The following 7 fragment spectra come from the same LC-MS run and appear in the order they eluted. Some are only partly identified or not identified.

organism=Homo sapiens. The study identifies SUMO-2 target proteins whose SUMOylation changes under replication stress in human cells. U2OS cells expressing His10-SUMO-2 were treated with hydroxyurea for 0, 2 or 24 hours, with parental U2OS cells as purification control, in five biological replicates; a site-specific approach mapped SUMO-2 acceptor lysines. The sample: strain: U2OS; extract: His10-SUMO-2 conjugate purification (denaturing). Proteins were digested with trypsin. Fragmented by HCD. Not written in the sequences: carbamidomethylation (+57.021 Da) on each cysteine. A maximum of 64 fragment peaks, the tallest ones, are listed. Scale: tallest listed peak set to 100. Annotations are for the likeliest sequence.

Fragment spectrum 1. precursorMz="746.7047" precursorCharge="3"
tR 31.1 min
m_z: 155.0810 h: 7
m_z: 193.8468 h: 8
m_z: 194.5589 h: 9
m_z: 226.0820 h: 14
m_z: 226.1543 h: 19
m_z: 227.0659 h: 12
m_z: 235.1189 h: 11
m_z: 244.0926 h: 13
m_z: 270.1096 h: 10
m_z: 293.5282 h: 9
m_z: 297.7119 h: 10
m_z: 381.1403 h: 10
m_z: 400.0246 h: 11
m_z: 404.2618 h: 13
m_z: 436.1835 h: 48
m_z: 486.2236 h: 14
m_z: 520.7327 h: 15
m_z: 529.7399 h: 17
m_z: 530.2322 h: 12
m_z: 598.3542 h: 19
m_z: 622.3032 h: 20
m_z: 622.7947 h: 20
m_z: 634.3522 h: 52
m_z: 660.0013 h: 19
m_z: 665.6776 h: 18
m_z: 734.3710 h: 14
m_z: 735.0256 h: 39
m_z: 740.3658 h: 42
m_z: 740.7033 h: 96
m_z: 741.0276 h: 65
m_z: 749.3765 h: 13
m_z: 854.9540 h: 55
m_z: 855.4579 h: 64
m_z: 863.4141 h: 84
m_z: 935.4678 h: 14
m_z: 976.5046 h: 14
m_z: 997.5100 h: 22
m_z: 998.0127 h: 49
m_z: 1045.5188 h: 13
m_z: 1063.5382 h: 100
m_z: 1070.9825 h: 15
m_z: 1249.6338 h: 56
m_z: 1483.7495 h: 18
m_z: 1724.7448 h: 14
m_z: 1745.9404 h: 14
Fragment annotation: 155.08 internal GP; 226.08 b2-H2O; 226.15 internal PK; 227.07 b2-NH3; 235.12 internal PH; 244.09 b2; 270.11 internal DGP; 381.14 b4-NH3; 404.26 y3; 486.22 b9-NH3^2; 529.74 b10-NH3^2; 622.30 b12-H2O^2; 622.79 b12-NH3^2; 634.35 y5; 740.37 precursor-H2O^3; 740.70 precursor-H2O^3 M+1; 749.38 y6; 854.95 y15^2; 855.46 y15^2 M+1; 863.41 y7; 976.50 y8; 997.51 y18^2; 998.01 y18^2 M+1; 1045.52 y9-H2O; 1063.54 y9; 1249.63 y11; 1483.75 y13
Plausible peptides: {"QDGPMPKPHSVSLNDTETRK picked at isotope +1": "90%"}
Explained intensity: 71%
Source protein: Vesicle-associated membrane protein-associated protein A (VAPA, Q9P0L0)

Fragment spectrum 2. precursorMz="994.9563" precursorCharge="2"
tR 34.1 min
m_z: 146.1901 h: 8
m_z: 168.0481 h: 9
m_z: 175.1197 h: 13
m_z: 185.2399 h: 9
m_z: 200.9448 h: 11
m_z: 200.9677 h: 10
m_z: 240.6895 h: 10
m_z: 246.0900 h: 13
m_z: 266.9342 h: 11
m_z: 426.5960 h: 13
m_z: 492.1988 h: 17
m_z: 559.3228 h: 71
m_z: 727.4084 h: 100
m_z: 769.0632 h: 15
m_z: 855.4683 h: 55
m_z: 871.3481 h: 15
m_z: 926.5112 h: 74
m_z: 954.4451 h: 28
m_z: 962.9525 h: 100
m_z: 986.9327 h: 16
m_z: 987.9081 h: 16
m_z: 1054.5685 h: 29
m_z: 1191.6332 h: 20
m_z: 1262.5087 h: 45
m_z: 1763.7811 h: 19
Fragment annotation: 175.12 y1; 246.09 b2; 559.32 y5; 727.41 y7; 855.47 y9; 926.51 y10; 1054.57 y11; 1191.63 y12; 1262.51 b11
Plausible peptides: {"MNYM(ox)QNHQAGAPAPSLSR": "90%"}
Precursor error: -0.6 ppm
Explained intensity: 58%
Source protein: Chromodomain-helicase-DNA-binding protein 8 (CHD8, Q9HCK8)

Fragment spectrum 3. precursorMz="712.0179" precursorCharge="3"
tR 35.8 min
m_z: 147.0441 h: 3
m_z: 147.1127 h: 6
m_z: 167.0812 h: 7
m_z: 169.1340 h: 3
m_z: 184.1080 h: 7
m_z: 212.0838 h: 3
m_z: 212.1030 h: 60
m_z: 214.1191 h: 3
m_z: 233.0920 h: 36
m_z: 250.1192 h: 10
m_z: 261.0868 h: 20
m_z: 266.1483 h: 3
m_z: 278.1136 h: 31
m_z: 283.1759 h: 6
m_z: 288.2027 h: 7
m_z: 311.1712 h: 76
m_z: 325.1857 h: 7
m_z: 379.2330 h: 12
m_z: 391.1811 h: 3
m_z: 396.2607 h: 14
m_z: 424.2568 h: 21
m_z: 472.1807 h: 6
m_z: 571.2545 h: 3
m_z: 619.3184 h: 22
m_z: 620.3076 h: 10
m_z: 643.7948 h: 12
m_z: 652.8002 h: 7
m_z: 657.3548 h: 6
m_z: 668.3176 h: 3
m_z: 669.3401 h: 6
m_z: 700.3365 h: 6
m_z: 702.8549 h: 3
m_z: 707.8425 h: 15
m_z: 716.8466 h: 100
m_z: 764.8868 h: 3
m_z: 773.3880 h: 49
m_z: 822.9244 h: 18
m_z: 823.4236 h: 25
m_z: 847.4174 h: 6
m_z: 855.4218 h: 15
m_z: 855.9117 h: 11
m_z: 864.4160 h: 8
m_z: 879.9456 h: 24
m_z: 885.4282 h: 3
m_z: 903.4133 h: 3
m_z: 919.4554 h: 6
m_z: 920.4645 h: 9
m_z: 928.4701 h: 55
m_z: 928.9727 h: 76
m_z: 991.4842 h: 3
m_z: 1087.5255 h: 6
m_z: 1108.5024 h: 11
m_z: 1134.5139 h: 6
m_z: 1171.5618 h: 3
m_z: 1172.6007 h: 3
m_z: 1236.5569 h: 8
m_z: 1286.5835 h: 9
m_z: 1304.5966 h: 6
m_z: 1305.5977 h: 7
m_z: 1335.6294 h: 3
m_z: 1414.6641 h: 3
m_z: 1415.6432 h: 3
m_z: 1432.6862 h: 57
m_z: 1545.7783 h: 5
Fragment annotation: 147.11 y1; 184.11 internal NP-CO; 212.10 internal NP; 214.12 internal NV; 250.12 a2; 261.09 b2-NH3; 278.11 b2; 311.17 internal PNV; 325.19 internal PVQ; 391.18 y3; 424.26 internal PNVL; 472.18 b4-NH3; 571.25 b5-NH3; 619.32 y16^3; 668.32 y11^2; 707.84 y12-H2O^2; 716.85 y12^2; 773.39 y13^2; 822.92 y14^2; 823.42 y14^2 M+1; 847.42 y7; 879.95 y15^2; 919.46 y16-H2O^2; 928.47 y16^2; 928.97 y16^2 M+1; 1108.50 y9; 1236.56 y10; 1335.63 y11; 1414.66 y12-H2O; 1415.64 y12-NH3; 1432.69 y12; 1545.78 y13
Plausible peptides: {"YNPNVLPVQCTGKRDEDK picked at isotope +1": "90%"}
Explained intensity: 76%
Source protein: Sodium/potassium-transporting ATPase subunit beta-1 (ATP1B1, P05026)

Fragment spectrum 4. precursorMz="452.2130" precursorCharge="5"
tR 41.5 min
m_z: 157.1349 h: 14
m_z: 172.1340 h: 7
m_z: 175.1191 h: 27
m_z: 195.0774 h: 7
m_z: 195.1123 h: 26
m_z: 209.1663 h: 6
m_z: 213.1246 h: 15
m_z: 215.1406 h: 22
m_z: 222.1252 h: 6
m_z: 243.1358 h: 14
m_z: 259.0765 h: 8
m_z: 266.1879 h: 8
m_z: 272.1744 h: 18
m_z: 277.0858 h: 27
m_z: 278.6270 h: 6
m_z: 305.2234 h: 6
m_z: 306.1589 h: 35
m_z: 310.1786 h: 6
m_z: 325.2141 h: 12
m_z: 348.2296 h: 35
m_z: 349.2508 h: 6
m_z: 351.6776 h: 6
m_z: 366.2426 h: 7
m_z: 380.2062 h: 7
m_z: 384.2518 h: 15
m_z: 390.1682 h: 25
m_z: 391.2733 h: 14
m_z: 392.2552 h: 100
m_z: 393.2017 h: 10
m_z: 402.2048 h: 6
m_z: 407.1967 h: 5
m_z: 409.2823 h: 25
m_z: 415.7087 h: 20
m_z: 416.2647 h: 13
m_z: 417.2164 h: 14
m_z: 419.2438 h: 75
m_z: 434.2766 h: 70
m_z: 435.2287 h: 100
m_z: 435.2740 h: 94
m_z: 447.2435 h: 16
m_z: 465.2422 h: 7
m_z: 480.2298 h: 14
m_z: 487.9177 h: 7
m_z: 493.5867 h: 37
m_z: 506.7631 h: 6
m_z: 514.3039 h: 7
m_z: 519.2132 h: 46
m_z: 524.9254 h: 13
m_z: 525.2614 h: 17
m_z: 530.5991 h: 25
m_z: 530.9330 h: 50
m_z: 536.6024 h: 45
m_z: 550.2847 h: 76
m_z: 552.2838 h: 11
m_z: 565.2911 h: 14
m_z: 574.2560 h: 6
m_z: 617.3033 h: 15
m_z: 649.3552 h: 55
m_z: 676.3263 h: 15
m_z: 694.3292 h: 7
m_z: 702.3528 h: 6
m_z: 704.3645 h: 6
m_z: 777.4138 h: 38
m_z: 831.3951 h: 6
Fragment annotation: 175.12 y1; 215.14 a2; 243.14 b2; 306.16 y2; 390.17 b3; 419.24 y3; 493.59 y12^3; 519.21 b4; 536.60 y13^3; 550.28 y4; 649.36 y5; 704.36 y11^2; 777.41 y6
Plausible peptides: {"LEM(ox)EMEAARHEHQVMLMR": "90%", "LEMEM(ox)EAARHEHQVMLMR": "10%"}
These differ only in where the modification sits.
Precursor error: +0.6 ppm
Explained intensity: 34%
Source protein: Non-POU domain-containing octamer-binding protein (NONO, Q15233)

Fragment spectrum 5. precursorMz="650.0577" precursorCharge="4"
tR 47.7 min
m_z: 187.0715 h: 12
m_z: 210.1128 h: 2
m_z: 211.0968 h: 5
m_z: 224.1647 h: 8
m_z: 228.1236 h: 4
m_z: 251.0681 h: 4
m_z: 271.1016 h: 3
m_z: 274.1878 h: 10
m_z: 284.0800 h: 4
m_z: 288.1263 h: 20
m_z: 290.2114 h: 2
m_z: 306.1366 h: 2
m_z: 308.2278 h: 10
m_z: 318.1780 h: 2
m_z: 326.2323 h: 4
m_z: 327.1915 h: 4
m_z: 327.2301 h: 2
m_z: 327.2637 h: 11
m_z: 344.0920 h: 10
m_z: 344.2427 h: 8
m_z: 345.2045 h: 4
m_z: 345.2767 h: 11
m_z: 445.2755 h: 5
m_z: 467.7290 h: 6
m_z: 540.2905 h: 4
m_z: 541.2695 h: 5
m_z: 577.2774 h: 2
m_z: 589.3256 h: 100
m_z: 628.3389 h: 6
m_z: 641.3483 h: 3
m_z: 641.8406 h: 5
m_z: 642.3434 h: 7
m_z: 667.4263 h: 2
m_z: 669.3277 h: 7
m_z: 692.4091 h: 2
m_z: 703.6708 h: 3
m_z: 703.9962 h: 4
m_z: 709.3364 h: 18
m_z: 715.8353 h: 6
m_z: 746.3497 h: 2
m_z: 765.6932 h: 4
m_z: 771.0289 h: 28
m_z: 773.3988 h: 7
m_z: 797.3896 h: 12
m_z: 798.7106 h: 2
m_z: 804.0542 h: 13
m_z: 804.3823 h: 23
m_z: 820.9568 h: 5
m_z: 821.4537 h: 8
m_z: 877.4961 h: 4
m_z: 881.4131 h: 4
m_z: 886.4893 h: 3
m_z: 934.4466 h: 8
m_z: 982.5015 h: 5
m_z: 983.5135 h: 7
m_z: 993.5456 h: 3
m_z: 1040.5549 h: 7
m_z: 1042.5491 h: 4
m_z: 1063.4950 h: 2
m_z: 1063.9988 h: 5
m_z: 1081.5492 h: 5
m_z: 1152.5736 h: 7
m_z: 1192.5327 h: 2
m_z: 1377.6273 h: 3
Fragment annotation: 187.07 b2; 274.19 y2; 467.73 y7^2; 540.29 y4; 541.27 y8^2; 669.33 y5; 709.34 y17^3; 715.84 y11^2; 746.35 internal PRETDF; 771.03 y19^3; 797.39 y6; 804.05 y20^3; 804.38 y20^3 M+1; 934.45 y7; 1063.50 y17^2; 1064.00 y17^2 M+1
Plausible peptides: {"DAVGQPPRETDFMAFHQEHEVR picked at isotope +1": "90%"}
Explained intensity: 32%
Source protein: SUN domain-containing protein 1 (SUN1, O94901)

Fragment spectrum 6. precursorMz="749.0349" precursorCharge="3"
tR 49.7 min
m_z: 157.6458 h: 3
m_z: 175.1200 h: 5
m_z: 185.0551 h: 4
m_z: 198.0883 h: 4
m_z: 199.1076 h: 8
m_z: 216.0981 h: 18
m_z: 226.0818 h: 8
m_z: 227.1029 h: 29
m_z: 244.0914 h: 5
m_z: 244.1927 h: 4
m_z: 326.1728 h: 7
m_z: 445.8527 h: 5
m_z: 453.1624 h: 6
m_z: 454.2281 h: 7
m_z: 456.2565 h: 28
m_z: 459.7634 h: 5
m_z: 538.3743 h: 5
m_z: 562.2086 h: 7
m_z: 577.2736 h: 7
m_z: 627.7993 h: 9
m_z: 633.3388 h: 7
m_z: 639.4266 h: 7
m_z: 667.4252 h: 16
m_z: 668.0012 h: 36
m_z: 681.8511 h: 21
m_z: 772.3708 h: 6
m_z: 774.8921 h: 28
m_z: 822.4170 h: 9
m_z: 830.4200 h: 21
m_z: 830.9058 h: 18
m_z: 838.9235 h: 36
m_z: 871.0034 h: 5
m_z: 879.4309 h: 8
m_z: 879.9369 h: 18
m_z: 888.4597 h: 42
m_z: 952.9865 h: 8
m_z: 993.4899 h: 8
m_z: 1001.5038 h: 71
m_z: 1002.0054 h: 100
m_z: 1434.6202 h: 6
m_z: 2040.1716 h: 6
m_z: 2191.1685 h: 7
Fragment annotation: 175.12 y1; 199.11 internal EP-CO; 216.10 a2; 226.08 b2-H2O; 227.10 internal EP; 244.09 b2; 326.17 internal PEV; 453.16 b4-NH3; 454.23 internal PEVQ; 668.00 y17^3; 681.85 y12^2; 774.89 y13^2; 830.42 y14-NH3^2; 838.92 y14^2; 879.94 y15-NH3^2; 888.46 y15^2; 952.99 y16^2; 1001.50 y17^2; 1002.01 y17^2 M+1
Plausible peptides: {"NEPEVQWTASTSVEQVRER": "90%"}
Precursor error: +2.6 ppm
Explained intensity: 72%
Source protein: Inactive histone-lysine N-methyltransferase 2E (KMT2E, Q8IZD2)

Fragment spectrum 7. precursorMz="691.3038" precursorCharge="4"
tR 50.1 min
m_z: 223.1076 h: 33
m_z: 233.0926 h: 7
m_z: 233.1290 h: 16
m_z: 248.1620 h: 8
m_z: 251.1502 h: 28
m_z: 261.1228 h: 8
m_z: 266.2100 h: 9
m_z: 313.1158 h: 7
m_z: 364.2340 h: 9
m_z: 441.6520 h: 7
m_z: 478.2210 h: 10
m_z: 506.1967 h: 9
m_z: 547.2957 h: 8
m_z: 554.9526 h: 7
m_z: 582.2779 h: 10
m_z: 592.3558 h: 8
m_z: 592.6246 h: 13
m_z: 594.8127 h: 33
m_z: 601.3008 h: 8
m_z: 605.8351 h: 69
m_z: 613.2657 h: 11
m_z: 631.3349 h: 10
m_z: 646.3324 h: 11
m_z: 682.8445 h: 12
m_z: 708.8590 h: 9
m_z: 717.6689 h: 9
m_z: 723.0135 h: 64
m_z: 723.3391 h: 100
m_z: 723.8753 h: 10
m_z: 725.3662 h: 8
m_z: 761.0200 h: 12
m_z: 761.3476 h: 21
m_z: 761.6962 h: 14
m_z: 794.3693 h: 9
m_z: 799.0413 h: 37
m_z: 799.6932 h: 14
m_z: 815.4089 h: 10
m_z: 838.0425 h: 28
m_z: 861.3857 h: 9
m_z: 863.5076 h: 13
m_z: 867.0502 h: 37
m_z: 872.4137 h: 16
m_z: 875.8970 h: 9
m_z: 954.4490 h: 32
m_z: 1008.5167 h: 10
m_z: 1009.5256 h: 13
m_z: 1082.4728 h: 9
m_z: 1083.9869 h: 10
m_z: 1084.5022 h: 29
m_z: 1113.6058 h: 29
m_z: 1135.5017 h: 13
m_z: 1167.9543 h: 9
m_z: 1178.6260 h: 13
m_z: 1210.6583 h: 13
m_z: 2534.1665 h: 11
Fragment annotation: 223.11 a2; 233.09 b2-H2O; 582.28 y14^3; 594.81 y10^2; 723.34 y17^3; 725.37 y12-NH3^2; 761.35 y18^3; 799.69 y19^3; 815.41 y13^2; 838.04 y20^3; 867.05 y21^3; 954.45 y15^2; 1084.50 y17^2
Plausible peptides: {"YSDDNPYYN(deam)YYDTYERPRPGGR": "45%", "YSDDNPYYNYYDTYERPRPGGR picked at isotope +1": "40%"}
Deamidation and a 13C precursor both add about 1 Da.
Source protein: Protein-lysine 6-oxidase (LOX, P28300)